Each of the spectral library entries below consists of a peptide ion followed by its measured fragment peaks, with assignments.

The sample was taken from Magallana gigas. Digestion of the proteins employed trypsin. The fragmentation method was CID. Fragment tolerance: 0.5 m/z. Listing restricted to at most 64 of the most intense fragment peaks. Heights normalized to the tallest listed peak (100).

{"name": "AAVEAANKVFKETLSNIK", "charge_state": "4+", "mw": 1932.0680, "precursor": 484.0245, "mz": [143.0,436.4,438.7,439.3,440.3,444.3,448.6,461.4,465.6,466.5,474.9,498.2,515.7,521.7,540.5,558.8,560.1,564.9,571.1,577.2,590.1,591.8,597.9,599.0,600.1,601.2,602.6,621.6], "relInt": [1,1,1,3,1,2,6,2,1,3,3,1,1,3,3,4,2,14,1,1,1,4,100,3,1,1,5,8], "ann": ["","","","","","","","","","","","","","y14+++","y9++","","","y15+++","","","","","y16+++","","","","",""]}
Match confidence: firm, 99%

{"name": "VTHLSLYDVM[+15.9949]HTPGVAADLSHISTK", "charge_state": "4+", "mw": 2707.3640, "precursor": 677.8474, "mz": [276.1,338.3,451.3,486.4,512.3,585.7,594.3,598.3,607.5,612.2,623.7,628.2,632.7,648.7,649.6,650.3,651.5,653.3,654.1,655.6,656.3,657.6,658.5,659.7,662.3,664.7,665.5,666.7,669.3,698.9,704.7,705.7,707.6,724.7,747.6,748.5,753.9,761.9,767.4,768.1,769.4,785.4,791.4,792.1,815.6,819.8,820.7,834.2,837.2,843.4,844.1,868.8,869.5,870.3,877.4,878.4,879.3,900.5,929.5,930.6,942.1,962.5,963.2,971.7], "relInt": [6,8,9,6,6,6,27,6,6,11,25,100,7,23,6,12,9,15,9,9,58,13,17,7,40,7,26,19,16,7,38,17,12,6,6,6,52,8,8,6,13,11,25,12,7,32,8,15,22,12,10,6,6,11,46,25,74,7,7,8,5,7,13,6], "ann": ["","b3","b4","y9++","","","","","","","","","","y13++","","","","","","","","","","","","","","","","","","","b12++","","","","","","y15++ or y7-H2O","","","y7","y22+++","","","","","b15++","","","","","b16++","","","","","y8","b8","","","b18++","","y9"]}
Match confidence: firm, 98%

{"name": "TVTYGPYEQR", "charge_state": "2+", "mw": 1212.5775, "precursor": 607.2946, "mz": [173.2,201.1,237.1,265.1,284.3,286.2,301.4,302.2,303.3,375.3,399.3,432.4,447.2,457.4,464.4,465.3,476.1,486.2,498.3,504.3,507.4,513.9,514.6,521.3,522.3,530.4,538.6,545.7,554.6,563.5,573.4,574.4,576.6,580.7,586.2,589.4,590.1,595.3,597.9,598.5,599.5,640.5,641.6,683.5,686.4,687.5,692.5,749.5,750.6,756.5,797.5,807.6,814.5,909.6,910.7,911.5,912.5,918.7,927.6,1013.5,1014.5,1026.7,1038.7,1039.7], "relInt": [2,6,2,2,2,4,2,4,4,2,3,3,12,2,3,6,3,3,4,8,61,10,7,2,6,4,4,2,7,3,14,4,5,3,2,9,9,4,21,100,2,9,3,3,7,2,25,60,2,6,3,2,6,3,3,3,22,3,4,52,3,3,8,4], "ann": ["a2","b2","","","b3-H2O","y2-NH3","","b3","y2","","","y3","b4-H2O","","","b4","","","","b5-H2O","y8++","","","","b5","","","","","","","","","","","","","y4","","parent-H2O++","","","","","","","y5","y6","y6 13C","","","","","","","b8","y7","","","y8","y8 13C","","",""]}
Match confidence: firm, 99%

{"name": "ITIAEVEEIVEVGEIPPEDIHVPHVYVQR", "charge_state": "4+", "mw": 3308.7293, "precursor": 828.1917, "mz": [562.9,662.9,663.8,692.0,695.5,738.3,756.3,756.9,764.4,771.6,774.4,784.9,788.6,795.1,800.2,803.9,805.8,806.9,810.3,811.5,812.8,813.5,816.5,818.6,819.5,843.7,852.4,856.8,869.4,876.8,895.3,898.7,900.1,914.5,928.5,953.1,955.7,964.8,971.5,972.7,988.1,993.0,993.7,995.0,997.8,998.5,999.7,1027.9,1032.2,1033.0,1036.9,1037.6,1042.5,1043.3,1046.3,1080.9,1082.8,1097.5,1110.9,1111.6,1140.9,1226.5,1325.3,1511.6], "relInt": [24,5,6,6,5,4,13,7,22,8,4,4,4,9,7,4,6,5,11,5,10,5,9,8,5,100,6,4,5,4,9,9,14,5,8,6,5,13,18,6,5,20,10,14,5,10,5,5,6,18,6,7,7,5,4,4,4,6,11,4,4,9,4,5], "ann": ["y14+++","","","","","","b7 or b14++","","","y20+++","","","","y13++","","","","","","","b15++","","","","","y14++","","","","","y23+++","y7","y15++","","","","","y16++","y25+++","","","y17++","","y26+++","","b9","","","","","","","y18++","","","","","b10","","","","b11","",""]}
Match confidence: firm, 99%

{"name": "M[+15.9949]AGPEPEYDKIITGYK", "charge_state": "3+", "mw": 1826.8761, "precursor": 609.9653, "mz": [191.2,219.1,276.1,367.2,411.9,412.5,468.4,484.4,502.4,516.1,518.5,525.9,531.9,537.5,541.3,546.6,551.0,562.6,564.5,567.7,573.9,577.3,581.5,582.8,588.9,589.7,590.6,591.4,592.4,593.4,594.6,597.6,598.4,599.7,600.7,601.5,639.3,655.3,664.2,676.9,689.9,694.4,699.9,708.3,715.0,719.7,720.7,728.4,735.9,746.4,777.2,778.3,783.8,796.3,797.1,805.7,807.2,813.5,832.7,841.3,846.2,988.6,1004.5,1006.3], "relInt": [3,7,4,1,3,1,3,1,3,3,1,11,1,5,1,1,6,1,8,4,14,2,4,13,85,2,3,2,7,2,2,4,9,1,9,3,2,2,30,1,3,3,1,1,1,2,2,3,2,2,64,2,2,2,5,100,2,2,2,16,8,2,3,1], "ann": ["a2","b2","b3","","y7++","","y4","","b5","","","","","y14+++","","","y9++","","y5-NH3","","","","y5","","","","","","","","","","","","","","","","y11++","","","y6","","","","","","b7","","","y13++","","","","","y14++","","","","y15++","","","",""]}
Match confidence: firm, 99%

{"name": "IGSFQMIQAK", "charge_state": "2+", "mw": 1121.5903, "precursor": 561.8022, "mz": [218.2,258.1,328.3,329.3,346.3,359.3,360.1,377.2,387.2,433.4,459.3,460.3,468.0,476.7,488.4,489.4,496.4,498.2,505.2,515.4,516.4,518.5,532.3,533.3,539.6,541.4,543.0,544.2,547.7,549.0,550.4,552.0,553.0,590.4,591.5,596.5,616.5,629.3,646.4,647.4,661.5,664.3,673.1,675.3,700.4,701.4,710.1,718.4,719.5,759.4,760.5,777.3,778.4,784.6,845.7,865.5,887.5,905.4,952.5,953.6,976.4,977.5,1009.5,1010.7], "relInt": [5,3,6,6,16,5,3,3,3,3,21,2,39,8,4,2,2,4,3,3,4,2,3,9,2,3,3,13,3,7,4,12,100,23,4,3,3,3,5,2,4,7,3,3,3,4,3,43,4,6,2,11,2,2,2,12,3,7,14,3,5,2,14,4], "ann": ["y2","b3","y3-H2O","","y3","","","a4","b4-H2O","","y4","y4 13C","y8-H2O++","","","","","","","","","","","b5","","","","","","","","","parent-H2O++","y5","y5 13C","","","","b6-H2O","","","b6","","","y6-H2O","y6-NH3","","y6","y6 13C","b7-H2O","","b7","b7 13C","","","y7","b8-H2O","b8","y8","y8 13C","b9","b9 13C","y9","y9 13C"]}
Match confidence: firm, 99%